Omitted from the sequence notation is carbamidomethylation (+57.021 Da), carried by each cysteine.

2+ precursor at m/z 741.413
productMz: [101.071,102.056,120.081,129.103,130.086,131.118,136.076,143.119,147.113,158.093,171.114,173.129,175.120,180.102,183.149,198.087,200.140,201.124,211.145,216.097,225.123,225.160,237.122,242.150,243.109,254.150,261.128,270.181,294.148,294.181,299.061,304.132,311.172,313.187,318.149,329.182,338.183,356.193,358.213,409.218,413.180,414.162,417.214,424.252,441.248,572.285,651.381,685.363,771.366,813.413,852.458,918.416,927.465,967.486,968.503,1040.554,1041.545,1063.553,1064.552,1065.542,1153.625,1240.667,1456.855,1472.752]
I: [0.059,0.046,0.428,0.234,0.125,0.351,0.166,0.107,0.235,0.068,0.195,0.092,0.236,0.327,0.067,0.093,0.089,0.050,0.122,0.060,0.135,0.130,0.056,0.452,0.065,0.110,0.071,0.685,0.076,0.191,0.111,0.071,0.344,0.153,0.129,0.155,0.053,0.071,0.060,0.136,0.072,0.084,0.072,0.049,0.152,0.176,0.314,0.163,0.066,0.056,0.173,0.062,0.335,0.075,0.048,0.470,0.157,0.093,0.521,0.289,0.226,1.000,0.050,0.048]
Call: LQSILNQLYAYR (very strong, 99%)
Formula: C68H108N18O19
Theoretical neutral mass: 1480.8038 Da
Bond coverage: 10 of 11
Order taken from the database: L1-Q2
Labelled peaks: 101.07 = imm Q, 136.08 = imm Y, 158.09 = y1-NH3, 173.13 = int(SI-CO), 175.12 = y1, 198.09 = int(QS-H2O), 201.12 = int(SI), 216.10 = int(QS), 225.12 = b2-NH3, 242.15 = b2, 243.11 = int(NQ), 311.17 = b3-H2O, 329.18 = b3, 338.18 = y2, 356.19 = int(LNQ), 409.22 = y3, 424.25 = b4-H2O, 572.29 = y4, 651.38 = b6-H2O, 685.36 = y5, 813.41 = y6, 927.47 = y7, 1040.55 = y8, 1153.63 = y9, 1240.67 = y10
Probably mixed in: VGLM(+15.99)PNSNPLFFK (2+, m/z 740.39): 147.11 = y1, 270.18 = b3, 294.18 = y2, 417.21 = b4, 441.25 = y3, 852.46 = y7, 1063.55 = y9

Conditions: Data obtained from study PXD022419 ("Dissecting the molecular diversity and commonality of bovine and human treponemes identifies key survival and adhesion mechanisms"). Digestion enzyme: trypsin. These spectra were measured on Q Exactive.